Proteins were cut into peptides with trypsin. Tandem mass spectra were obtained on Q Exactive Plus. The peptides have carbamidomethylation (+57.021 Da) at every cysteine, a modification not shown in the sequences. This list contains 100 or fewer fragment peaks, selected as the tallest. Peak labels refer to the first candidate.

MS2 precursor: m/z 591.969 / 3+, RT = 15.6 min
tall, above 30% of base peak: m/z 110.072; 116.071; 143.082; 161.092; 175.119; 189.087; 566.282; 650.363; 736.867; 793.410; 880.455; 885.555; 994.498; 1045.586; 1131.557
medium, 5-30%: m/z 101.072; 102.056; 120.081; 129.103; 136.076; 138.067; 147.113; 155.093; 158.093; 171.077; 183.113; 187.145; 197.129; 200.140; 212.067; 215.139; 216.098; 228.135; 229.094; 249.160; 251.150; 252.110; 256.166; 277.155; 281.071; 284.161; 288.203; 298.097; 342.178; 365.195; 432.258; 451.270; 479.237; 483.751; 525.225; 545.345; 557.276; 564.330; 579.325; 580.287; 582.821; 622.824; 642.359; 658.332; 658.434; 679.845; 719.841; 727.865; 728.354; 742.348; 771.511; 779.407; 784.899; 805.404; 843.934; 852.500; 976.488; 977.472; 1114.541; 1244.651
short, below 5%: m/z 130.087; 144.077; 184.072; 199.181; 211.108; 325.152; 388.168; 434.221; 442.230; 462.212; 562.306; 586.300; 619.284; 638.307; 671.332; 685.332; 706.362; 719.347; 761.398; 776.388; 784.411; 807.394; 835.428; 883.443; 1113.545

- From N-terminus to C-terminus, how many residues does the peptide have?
  The peptide has 15 residues.

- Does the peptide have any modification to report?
  Negative.

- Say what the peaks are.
  110.07 immonium H, 994.50 y(8), 161.09 a(2), 736.87 y(12)(2+), 793.41 y(13)(2+), 1131.56 y(9), 650.36 y(5), 566.28 y(9)(2+), 189.09 b(2), 880.46 y(7), 175.12 y(1), 187.15 internal-TI-28, 728.35 y(12)-17(2+), 136.08 immonium Y, 342.18 internal-INN, 779.41 y(6), 229.09 internal-NN, 228.14 internal-IN, 579.33 y(4), 451.27 y(3), 284.16 b(3)-18, 784.90 y(13)-17(2+), 171.08 b(2)-18, 679.85 y(11)(2+), 251.15 internal-LH, 216.10 internal-NT, 622.82 y(10)(2+), 479.24 internal-NNLH, 252.11 internal-HN, 249.16 internal-YI-28, 557.28 y(9)-18(2+), 288.20 y(2), 200.14 internal-IN-28, 101.07 immonium Q, 215.14 internal-TI, 727.87 y(12)-18(2+), 843.93 y(14)(2+), 277.16 internal-YI, 158.09 y(1)-17, 102.06 immonium E, 1244.65 y(10), 976.49 y(8)-18, 197.13 internal-TI-18, 365.20 internal-NLH, 562.31 y(4)-17, 784.41 y(13)-18(2+), 671.33 y(11)-17(2+), 835.43 y(14)-17(2+), 586.30 parent-17(3+), 1113.55 y(9)-18, 761.40 y(6)-18

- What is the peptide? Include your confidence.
  STINNLHNTEAQYIR
Match confidence: near certain

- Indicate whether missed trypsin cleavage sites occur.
  None were missed.

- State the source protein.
  LCCL domain-containing protein (PF3D7_1455800, Q8IKS0), residues 389 to 403.

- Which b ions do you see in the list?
  b2.